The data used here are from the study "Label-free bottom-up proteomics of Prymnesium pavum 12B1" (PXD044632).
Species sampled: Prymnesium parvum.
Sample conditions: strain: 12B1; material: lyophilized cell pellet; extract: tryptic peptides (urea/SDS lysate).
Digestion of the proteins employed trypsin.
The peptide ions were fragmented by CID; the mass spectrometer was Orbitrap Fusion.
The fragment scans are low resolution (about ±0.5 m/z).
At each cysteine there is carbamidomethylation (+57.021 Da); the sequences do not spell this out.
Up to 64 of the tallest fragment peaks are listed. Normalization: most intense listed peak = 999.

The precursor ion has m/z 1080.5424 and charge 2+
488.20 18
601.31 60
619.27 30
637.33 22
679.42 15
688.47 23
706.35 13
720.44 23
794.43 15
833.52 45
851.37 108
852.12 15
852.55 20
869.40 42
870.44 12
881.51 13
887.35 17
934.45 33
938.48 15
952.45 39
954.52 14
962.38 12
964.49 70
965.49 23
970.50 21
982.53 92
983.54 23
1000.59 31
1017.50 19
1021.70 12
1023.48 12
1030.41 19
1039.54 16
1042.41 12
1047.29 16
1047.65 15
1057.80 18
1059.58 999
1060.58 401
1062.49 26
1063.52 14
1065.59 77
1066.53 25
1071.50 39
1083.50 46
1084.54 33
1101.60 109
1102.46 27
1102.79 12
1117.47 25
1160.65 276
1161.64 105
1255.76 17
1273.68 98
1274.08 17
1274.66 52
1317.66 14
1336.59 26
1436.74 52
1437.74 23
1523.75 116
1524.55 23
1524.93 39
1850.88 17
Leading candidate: SYATTISYLTPPAENAGLYK
Certainty: 0.90
Also possible: -
Modified residues: none | Chemical formula: C99H150N22O32 | Matched intensity: 70% | Cleavages seen: 6 of 19 | Protein match: magnesium chelatase (AB1Y20_016567, A0AB34ICV3) | Taxon: Prymnesium parvum | Measured neutral mass: 2159.070 Da | Stretches of unproven order: S1-I6, P11-A13, E14-K20
Peaks accounted for:
- b6-H2O+, 619.27
- b6+, 637.33
- b7-H2O+, 706.35
- y7+, 794.43
- b8-H2O+, 869.40
- b8-H2O+ isotope, 870.44
- b9-H2O+, 982.53
- b9+, 1000.59
- y10+, 1059.58
- y10+ isotope, 1060.58
- precursor-H2O++, 1071.50
- b10-H2O+, 1083.50
- b10-H2O+ isotope, 1084.54
- b10+, 1101.60
- b10+ isotope, 1102.46
- y11+, 1160.65
- y11+ isotope, 1161.64
- y12+, 1273.68
- y13+, 1436.74
- y13+ isotope, 1437.74
- y14+, 1523.75
- y14+ isotope, 1524.55